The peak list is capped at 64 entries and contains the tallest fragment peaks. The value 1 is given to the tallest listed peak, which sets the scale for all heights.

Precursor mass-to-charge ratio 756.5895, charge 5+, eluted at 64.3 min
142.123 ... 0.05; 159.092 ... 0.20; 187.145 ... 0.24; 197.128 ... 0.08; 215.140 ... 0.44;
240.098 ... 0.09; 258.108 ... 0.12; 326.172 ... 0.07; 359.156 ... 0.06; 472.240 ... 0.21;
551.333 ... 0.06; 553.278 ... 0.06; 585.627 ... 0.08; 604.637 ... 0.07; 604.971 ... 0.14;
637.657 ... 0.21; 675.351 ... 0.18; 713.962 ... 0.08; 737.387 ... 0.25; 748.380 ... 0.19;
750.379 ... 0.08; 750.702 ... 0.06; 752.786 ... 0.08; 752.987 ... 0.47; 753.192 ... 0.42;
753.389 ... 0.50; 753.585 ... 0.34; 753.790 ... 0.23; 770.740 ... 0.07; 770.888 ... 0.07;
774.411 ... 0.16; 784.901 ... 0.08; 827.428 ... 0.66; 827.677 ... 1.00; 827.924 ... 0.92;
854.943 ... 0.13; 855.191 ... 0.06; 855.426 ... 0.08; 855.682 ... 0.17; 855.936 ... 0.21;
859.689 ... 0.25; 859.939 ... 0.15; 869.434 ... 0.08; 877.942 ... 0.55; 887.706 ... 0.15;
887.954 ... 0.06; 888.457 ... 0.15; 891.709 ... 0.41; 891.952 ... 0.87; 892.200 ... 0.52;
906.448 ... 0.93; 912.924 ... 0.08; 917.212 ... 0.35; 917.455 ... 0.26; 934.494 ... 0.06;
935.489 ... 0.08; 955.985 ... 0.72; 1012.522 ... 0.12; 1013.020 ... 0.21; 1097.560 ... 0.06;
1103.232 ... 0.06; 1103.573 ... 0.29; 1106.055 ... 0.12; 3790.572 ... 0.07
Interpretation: LTEQPELANKVDMVWIVGGSSVYKEAMNHPGHLK picked at isotope +1
Certainty: 60%
Other possibilities: none
Observed mass: 3777.911 Da (M+1 peak)
Interpreted peaks:
| m/z | ion |
|---|---|
| 159.092 | imm W |
| 187.145 | a2 |
| 197.128 | b2-H2O |
| 215.140 | b2 |
| 326.172 | b3-H2O |
| 359.156 | int TEQ |
| 472.240 | b4 |
| 551.333 | y5 |
| 585.627 | y16+++ |
| 604.637 | y17+++ |
| 604.971 | y17+++ isotope |
| 637.657 | y18+++ |
| 675.351 | y19+++ |
| 737.387 | y20+++ |
| 752.786 | precursor-H2O^5 |
| 752.987 | precursor-NH3^5 |
| 753.192 | precursor-NH3^5 isotope |
| 753.389 | y13-H2O++ |
| 784.901 | b14++ |
| 869.434 | b15-NH3++ |
| 877.942 | b15++ |
| 906.448 | y17++ |
| 934.494 | b16++ |
| 955.985 | y18++ |
| 1012.522 | b18++ |
| 1013.020 | b18++ isotope |

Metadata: Organism: Homo sapiens. Enzyme used for proteolysis: trypsin. Ions fragmented via HCD.